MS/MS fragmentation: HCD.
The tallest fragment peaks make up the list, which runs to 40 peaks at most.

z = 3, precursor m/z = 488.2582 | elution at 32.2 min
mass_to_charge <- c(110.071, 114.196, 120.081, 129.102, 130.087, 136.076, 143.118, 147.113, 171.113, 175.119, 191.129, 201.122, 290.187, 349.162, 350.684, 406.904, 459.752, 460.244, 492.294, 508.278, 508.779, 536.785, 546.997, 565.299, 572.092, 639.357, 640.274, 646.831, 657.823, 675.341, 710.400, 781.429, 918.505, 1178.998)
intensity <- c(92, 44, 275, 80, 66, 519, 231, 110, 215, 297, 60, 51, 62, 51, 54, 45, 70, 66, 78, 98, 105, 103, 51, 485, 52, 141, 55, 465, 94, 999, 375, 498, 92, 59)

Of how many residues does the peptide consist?
The peptide is 14 residues long.

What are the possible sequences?
LGYGGPHAAFFAVR (prob. 0.99)

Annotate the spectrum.
175.119 = y1 +R, 492.294 = y4 +FAV, 639.357 = y5 +F, 710.400 = y6 +A, 781.429 = y7 +A, 459.752 = y8 2+ +H, 508.278 = y9 2+ +P, 536.785 = y10 2+ +G, 565.299 = y11 2+ +G, 646.831 = y12 2+ +Y, 675.341 = y13 2+ +G, 171.113 = b2 +LG, 143.118 = a2, 349.162 = internal-GGPH, 110.071 = imm(H), 120.081 = imm(F), 136.076 = imm(Y), 508.779 = y9 2+ M+1

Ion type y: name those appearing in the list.
y1, y4, y5, y6, y7, y8, y9, y10, y11, y12 and y13.

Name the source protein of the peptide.
Glycine dehydrogenase (decarboxylating), mitochondrial (GLDC, P23378), residues 324 to 337.

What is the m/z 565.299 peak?
The peak at m/z 565.299 is assigned to y11 2+, which represents the last 11 residues (GGPHAAFFAVR), charge 2+.

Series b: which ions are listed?
b2.